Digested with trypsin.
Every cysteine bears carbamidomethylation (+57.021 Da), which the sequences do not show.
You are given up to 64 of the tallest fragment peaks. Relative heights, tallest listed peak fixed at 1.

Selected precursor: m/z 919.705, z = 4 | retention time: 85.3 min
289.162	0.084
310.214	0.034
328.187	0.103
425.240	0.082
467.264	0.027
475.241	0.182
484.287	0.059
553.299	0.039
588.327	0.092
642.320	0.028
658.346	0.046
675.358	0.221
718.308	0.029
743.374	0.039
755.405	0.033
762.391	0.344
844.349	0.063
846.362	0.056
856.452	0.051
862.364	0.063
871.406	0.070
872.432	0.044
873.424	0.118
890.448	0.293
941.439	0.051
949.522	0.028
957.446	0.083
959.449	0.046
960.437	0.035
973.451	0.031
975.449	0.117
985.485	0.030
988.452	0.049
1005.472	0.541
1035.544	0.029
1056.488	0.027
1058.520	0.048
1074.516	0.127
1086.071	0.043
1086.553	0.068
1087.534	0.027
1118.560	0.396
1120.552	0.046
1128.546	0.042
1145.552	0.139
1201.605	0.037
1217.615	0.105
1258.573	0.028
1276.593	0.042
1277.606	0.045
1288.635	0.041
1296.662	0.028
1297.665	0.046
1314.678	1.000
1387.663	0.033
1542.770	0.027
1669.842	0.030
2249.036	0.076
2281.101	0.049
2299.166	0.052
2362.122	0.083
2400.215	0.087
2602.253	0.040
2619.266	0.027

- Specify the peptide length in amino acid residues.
  It has 33 residues.

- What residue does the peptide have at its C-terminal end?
  R, arginine.

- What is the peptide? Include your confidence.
  VLDM[Oxidation]QDGSIVAMTETGDVKQNLPVIDQSSLWNR
Match probability: 0.99

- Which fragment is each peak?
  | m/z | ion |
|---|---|
| 1314.678 | y11 |
| 1005.472 | y8 |
| 1118.560 | y9 |
| 762.391 | y6 |
| 890.448 | y7 |
| 675.358 | y5 |
| 475.241 | y3 |
| 1145.552 | b11 |
| 1074.516 | b10 |
| 873.424 | y7-NH3 |
| 975.449 | b9 |
| 328.187 | b3 |
| 588.327 | y4 |
| 2400.215 | y21 |
| 289.162 | y2 |
| 2362.122 | b22 |
| 425.240 | int PVID |
| 2249.036 | b21 |
| 844.349 | b8-H2O |
| 862.364 | b8 |
| 484.287 | int KQNL |
| 2299.166 | y20 |
| 988.452 | y8-NH3 |
| 1297.665 | y11-NH3 |
| 1277.606 | b12 isotope |
| 872.432 | y7-H2O |
| 1276.593 | b12 |
| 553.299 | int PVIDQ |
| 310.214 | int LPV |
| 718.308 | b6 |
| 1258.573 | b12-H2O |
| 1296.662 | y11-H2O |

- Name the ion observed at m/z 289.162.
  The peak at m/z 289.162 comes from y2, that is, the last 2 residues (NR), charge 1+.

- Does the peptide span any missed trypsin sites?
  The enzyme failed to cut after K19, giving a count of 1.

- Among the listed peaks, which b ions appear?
  b3, b6, b8, b9, b10, b11, b12, b21 and b22.

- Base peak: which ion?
  Identity of m/z 1314.678: y11 - the last 11 residues (PVIDQSSLWNR), charge 1+.